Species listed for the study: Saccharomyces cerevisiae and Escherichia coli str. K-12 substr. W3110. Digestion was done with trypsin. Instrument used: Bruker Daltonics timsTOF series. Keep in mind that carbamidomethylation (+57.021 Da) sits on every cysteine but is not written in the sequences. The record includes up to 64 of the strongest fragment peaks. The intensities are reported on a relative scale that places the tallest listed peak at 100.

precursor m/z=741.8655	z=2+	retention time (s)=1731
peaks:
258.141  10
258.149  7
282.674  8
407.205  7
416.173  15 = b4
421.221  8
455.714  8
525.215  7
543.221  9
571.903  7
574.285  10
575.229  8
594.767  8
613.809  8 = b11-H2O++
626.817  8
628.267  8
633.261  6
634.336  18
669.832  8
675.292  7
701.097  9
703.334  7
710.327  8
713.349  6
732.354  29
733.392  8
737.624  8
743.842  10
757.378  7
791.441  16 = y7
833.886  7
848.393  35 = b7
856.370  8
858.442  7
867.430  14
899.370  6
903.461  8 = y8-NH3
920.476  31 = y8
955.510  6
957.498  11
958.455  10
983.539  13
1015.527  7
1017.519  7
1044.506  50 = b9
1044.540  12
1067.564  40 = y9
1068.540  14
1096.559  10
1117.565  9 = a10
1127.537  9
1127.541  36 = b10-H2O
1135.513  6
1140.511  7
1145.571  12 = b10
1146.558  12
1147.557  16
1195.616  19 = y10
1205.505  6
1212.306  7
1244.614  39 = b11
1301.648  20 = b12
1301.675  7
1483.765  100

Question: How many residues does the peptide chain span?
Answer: The peptide is 13 residues long.

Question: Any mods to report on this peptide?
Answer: No, none.

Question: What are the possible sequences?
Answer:
#1 TGEQFERPVTVGY 0.99

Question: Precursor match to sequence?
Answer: theoretical_mz=741.8648; error=+0.9 ppm.